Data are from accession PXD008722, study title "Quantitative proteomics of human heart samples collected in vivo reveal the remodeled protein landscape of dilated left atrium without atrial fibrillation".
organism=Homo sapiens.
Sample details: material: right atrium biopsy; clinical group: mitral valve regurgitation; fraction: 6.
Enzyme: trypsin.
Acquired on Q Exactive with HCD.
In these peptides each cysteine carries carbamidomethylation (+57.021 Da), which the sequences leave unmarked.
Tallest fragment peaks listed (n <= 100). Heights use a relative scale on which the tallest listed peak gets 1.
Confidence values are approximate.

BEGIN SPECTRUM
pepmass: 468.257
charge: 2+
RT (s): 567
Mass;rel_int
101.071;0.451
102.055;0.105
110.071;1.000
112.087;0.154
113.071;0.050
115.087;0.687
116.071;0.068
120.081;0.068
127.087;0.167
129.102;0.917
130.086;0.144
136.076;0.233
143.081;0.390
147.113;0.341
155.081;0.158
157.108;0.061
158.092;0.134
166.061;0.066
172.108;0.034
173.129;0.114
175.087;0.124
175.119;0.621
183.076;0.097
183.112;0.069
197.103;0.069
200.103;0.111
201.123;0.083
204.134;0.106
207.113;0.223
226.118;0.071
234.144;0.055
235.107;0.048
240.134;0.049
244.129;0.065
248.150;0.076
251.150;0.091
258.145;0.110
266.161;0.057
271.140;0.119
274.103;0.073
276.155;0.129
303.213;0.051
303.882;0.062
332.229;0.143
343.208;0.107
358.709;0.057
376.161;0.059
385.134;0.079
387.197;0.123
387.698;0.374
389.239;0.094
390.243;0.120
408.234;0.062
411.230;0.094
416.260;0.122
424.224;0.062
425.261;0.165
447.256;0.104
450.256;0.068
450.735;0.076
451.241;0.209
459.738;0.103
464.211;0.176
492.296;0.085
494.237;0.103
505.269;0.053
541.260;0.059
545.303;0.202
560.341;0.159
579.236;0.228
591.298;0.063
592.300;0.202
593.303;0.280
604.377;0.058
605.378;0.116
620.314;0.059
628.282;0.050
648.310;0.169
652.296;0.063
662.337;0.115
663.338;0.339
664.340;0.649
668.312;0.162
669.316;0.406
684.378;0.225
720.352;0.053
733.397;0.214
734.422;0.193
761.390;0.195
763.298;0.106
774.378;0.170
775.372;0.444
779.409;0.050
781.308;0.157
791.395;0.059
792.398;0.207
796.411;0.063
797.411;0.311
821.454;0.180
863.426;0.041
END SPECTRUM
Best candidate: AYREGALR
Match confidence: 90%
Molecular formula: C40H66N14O12
Explained intensity: 18%
Protein: Tumor necrosis factor receptor type 1-associated DEATH domain protein (TRADD, Q15628)
Position in protein: 89-96
Observed mass: 934.499 Da
Order not fixed by the main ion series: A1-Y2, G5-A6
Ion assignments:
102.055 → imm. E
112.087 → imm. R-NH3
136.076 → imm. Y
157.108 → y1-H2O
158.092 → y1-NH3
175.119 → y1
207.113 → a2
235.107 → b2
416.260 → y4
424.224 → y7-NH3²⁺
459.738 → parent-NH3²⁺
545.303 → y5
620.314 → a6
648.310 → b6
684.378 → y6-NH3
733.397 → a7
761.390 → b7
Further peaks fit a co-eluting peptide: AAQASDLEK [z=2] - b2 143.081, y1 147.113, b3 271.140, y2 276.155, y3 389.239, y5 591.298, y6 662.337